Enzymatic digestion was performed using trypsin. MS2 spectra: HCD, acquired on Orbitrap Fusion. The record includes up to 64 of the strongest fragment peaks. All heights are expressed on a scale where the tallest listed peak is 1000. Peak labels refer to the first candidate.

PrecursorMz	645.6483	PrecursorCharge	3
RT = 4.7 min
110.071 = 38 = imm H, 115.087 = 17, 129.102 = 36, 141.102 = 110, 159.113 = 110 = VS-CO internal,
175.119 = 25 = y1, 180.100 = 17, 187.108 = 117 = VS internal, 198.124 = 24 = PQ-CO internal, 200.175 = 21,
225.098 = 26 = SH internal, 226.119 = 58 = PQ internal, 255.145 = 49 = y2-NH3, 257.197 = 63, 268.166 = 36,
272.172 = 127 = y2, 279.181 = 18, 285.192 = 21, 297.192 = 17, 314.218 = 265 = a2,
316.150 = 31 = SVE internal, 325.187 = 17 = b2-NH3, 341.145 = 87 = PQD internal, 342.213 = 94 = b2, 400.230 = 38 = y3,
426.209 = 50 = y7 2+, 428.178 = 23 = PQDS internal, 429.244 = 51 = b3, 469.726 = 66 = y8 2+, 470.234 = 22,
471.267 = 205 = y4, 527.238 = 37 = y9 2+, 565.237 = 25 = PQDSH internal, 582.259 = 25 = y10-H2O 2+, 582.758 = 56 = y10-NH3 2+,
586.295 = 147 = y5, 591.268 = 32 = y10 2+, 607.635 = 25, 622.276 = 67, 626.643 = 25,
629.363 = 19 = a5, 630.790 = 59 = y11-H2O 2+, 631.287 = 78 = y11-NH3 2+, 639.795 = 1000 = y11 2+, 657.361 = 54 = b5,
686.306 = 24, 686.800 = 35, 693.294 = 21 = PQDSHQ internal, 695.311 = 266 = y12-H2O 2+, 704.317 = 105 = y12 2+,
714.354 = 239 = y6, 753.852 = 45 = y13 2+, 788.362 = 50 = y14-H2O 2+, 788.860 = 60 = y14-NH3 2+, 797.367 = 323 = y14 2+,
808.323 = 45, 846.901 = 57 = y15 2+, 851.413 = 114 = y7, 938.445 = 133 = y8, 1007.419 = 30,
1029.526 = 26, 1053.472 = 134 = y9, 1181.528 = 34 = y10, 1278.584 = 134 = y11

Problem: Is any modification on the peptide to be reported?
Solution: Yes, it is modified: a diglycine remnant of ubiquitin on K1.

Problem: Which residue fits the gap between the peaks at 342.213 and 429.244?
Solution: A residue mass of 87.032, that of serine (S), matches the observed gap of 87.031.

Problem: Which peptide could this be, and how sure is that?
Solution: K[+114.0429]VSVEPQDSHQDAQPR
Confidence in the match: 0.99

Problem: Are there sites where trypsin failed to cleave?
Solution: Zero missed sites.